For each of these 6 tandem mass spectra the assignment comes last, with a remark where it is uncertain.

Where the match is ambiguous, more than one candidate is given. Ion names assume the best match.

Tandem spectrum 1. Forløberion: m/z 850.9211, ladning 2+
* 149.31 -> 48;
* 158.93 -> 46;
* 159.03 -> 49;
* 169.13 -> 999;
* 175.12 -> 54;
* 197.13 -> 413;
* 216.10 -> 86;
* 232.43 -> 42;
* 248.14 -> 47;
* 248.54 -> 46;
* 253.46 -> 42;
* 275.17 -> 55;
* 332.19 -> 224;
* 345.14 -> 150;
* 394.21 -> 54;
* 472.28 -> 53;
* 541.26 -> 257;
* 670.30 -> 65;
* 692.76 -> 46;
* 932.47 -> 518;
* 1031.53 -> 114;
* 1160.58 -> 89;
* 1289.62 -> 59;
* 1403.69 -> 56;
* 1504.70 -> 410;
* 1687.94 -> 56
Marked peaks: y(3) +GAK = 275.17, y(4) +G = 332.19, y(9) = 932.47, y(10) +V = 1031.53, y(11) +E = 1160.58, y(12) +E = 1289.62, y(13) +N = 1403.69, y(14) +T = 1504.70, b(2) +(+26)-AV = 197.13, b(5) +TNE = 541.26, b(6) +E = 670.30, b(4)-H2O = 394.21, a(2) = 169.13, TN internal = 216.10, TNE internal = 345.14
Assignment: (+26)-AVTNEEVTQEELGGAK - more likely than not

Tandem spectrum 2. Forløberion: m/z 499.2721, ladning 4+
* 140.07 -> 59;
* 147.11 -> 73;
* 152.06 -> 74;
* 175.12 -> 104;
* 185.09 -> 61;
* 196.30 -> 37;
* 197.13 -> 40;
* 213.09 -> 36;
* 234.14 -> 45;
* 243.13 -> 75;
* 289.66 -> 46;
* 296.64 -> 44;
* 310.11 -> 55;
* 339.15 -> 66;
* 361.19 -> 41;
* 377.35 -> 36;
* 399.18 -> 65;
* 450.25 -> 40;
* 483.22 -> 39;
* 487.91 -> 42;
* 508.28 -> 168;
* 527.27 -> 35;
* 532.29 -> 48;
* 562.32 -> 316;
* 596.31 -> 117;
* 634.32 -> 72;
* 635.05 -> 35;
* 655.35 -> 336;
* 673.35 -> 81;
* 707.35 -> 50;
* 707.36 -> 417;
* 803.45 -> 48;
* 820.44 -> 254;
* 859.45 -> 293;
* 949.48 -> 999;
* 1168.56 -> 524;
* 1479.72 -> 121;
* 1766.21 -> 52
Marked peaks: y(1) +K = 147.11, y(2) +S = 234.14, y(5) +SQL = 562.32, y(7) +LQ = 803.45, b(4) = 450.25, b(5)^2 +Q = 289.66, b(6) +E = 707.36, b(7) +L = 820.44, b(8) +E = 949.48, b(10)^2 +IE = 596.31, y(6)-NH3 = 673.35, EL internal = 243.13
Assignment: RHGVQELEIELQSQLSK - almost certain
Precursor mass error: +0.0 ppm; Explained intensity: 50%; Cleavages seen: 9 of 16; Source protein: Keratin, type I cytoskeletal 9 (KRT9, P35527); Protein's organism: Homo sapiens

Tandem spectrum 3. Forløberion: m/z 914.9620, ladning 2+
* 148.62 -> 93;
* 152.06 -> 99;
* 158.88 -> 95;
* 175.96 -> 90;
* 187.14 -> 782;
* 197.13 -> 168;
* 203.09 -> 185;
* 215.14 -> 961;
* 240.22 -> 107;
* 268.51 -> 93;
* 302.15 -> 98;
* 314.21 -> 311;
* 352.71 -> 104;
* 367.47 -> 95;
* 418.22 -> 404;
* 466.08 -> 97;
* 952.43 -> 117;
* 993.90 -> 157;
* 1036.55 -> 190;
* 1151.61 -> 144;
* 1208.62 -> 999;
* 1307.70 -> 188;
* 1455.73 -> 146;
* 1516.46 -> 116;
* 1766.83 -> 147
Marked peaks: y(9) = 1036.55, y(10) +N(deam) = 1151.61, y(11) +G = 1208.62, y(12) +V = 1307.70, b(2) +MA = 203.09
Assignment: MAATFVGN(deam)STAIQELFK - about even or MAATFVGNSTAIQ(deam)ELFK - less likely
These differ only in where the modification sits.

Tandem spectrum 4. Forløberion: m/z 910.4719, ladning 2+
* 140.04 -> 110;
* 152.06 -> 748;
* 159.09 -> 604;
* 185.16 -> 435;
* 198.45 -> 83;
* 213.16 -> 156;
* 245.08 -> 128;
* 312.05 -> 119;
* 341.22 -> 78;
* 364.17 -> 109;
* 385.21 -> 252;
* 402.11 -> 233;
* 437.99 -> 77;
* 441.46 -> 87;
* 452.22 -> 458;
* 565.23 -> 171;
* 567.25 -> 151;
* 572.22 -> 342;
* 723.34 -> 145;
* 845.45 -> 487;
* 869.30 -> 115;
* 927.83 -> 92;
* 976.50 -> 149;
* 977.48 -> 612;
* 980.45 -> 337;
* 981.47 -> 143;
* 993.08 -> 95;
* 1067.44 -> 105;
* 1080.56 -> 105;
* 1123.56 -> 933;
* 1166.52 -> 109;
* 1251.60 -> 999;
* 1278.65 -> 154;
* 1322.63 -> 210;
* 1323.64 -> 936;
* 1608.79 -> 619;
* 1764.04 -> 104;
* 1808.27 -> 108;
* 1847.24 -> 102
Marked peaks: y(7) = 845.45, y(8) +M = 976.50, y(9) +F = 1123.56, y(10) +Q = 1251.60, y(11) +A = 1322.63, b(2) +IV = 213.16, b(4) +GD = 385.21, a(2) = 185.16
Assignment: IVGDLAQFMVQN(deam)NLTR - about even or IVGDLAQFMVQNN(deam)LTR - less likely or IVGDLAQFMVQ(deam)NNLTR - less likely
These differ only in where the modification sits.
Source protein: Pyruvate carboxylase 1 (pyc-1, O17732); Protein's organism: Caenorhabditis elegans

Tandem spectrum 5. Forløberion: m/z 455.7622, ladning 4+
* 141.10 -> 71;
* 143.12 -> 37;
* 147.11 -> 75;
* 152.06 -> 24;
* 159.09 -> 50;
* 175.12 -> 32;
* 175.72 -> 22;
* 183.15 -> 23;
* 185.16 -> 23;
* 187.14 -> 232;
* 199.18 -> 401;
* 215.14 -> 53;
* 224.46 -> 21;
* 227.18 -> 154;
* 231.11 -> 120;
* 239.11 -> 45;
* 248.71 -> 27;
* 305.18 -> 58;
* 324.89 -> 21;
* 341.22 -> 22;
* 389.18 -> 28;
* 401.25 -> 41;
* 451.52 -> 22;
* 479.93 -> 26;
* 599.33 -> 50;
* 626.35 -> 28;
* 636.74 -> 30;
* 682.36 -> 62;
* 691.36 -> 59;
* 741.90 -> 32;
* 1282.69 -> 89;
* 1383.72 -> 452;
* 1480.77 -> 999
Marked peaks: y(1) +K = 147.11, y(3) +GT = 305.18, y(7) = 691.36, y(11)^2 = 599.33, y(13) +GE = 1383.72, y(14) +P = 1480.77, b(2) +LI = 227.18, a(2) = 199.18
Assignment: LILPGELAKH(cam)AVSEGTK - less likely or LILPGELAK(cam)HAVSEGTK - less likely
These differ only in where the modification sits.

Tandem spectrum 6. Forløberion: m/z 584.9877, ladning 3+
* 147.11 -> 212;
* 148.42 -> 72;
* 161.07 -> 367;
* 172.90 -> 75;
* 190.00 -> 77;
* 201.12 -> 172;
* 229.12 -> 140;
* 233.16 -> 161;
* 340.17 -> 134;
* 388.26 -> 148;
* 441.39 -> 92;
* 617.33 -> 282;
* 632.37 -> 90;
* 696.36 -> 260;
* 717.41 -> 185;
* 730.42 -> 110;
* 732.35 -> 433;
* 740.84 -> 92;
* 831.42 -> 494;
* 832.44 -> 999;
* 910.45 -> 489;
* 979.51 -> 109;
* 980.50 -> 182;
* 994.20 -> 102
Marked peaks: y(1) +K = 147.11, y(4) +GAI = 388.26, y(6) +NN(deam) = 617.33, y(7) +D = 732.35, y(8) +V = 831.42, b(2) +DL = 229.12, b(6) = 696.36, b(6)-NH3^2 = 340.17, a(2) = 201.12
Assignment: DLKPQNLLVDNN(deam)GAIK - more likely than not or DLKPQNLLVDN(deam)NGAIK - less likely
These differ only in where the modification sits.
Source protein: Cyclin-dependent kinase 1 (cdk-1, P34556); Protein's organism: Caenorhabditis elegans

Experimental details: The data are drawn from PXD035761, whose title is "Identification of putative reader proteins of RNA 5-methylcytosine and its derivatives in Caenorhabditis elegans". The sample analysed here came from Caenorhabditis elegans. Whole-worm lysate pulldown with biotinylated modified RNA baits; TCEP reduction, iodoacetamide alkylation, Lys-C/trypsin digestion, C18 desalting; nano RP-LC (50 cm EASY-Spray C18, 4 h gradient) on Q Exactive, DDA top-15 HCD; MaxQuant, iBAQ. Digestion: trypsin. Data acquired on Q Exactive. Processing: isotope clusters collapsed and converted to charge 1; other peaks left as measured.